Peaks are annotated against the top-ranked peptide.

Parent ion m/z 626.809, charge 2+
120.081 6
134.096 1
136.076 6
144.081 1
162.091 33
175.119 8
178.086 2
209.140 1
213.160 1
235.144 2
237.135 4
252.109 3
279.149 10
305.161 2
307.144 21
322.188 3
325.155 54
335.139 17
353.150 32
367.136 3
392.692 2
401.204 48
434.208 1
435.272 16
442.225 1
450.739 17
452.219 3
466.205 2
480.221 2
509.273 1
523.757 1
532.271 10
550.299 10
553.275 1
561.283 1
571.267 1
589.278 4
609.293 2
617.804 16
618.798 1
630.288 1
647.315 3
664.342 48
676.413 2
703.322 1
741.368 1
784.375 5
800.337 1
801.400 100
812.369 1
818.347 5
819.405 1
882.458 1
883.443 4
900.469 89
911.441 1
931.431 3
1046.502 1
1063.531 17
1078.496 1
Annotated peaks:
ion	m/z
Imm-F	120.08
Imm-Y	136.08
a1	162.09
y1	175.12
internal VH-CO	209.14
internal VH	237.14
internal HN	252.11
y2-NH3	305.16
y2	322.19
a2	325.16
b2-H2O	335.14
b2	353.15
internal HND	367.14
y6-NH3^2+	392.69
y6^2+	401.20
b3-H2O	434.21
y3	435.27
y7-NH3^2+	442.23
y7^2+	450.74
b3	452.22
internal VHND	466.21
internal HNDI	480.22
y8-NH3^2+	523.76
y8^2+	532.27
y4	550.30
a4	561.28
b4-H2O	571.27
b4	589.28
precursor-H2O^2+	617.80
y5-NH3	647.32
y5	664.34
b5	703.32
y6-NH3	784.38
b6-H2O	800.34
y6	801.40
b6	818.35
y7-H2O	882.46
y7-NH3	883.44
y7	900.47
b7	931.43
y8-NH3	1046.50
y8	1063.53
b8	1078.50
Proposed peptide: [+42.0106]-FYVHNDIFR [likely, 80%]
Observed mass: 1251.603 Da

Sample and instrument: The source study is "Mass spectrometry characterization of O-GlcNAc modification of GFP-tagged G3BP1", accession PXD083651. Species in the dataset: Homo sapiens and Rattus norvegicus. Experimental condition: strain: H9c2; material: cardiomyoblast cells, GFP-Trap eluate gel band; genotype: overexpression of human EGFP-G3BP1 (adenovirus); dose: MOI 50; time: 24 h after transduction; medium: DMEM with 10% fetal bovine serum; extract: GFP-Trap pull-down, in-gel trypsin digest; fraction: gel bands a-b (~79 kDa doublet). The protease used was trypsin. Measured on Orbitrap Fusion Lumos (HCD).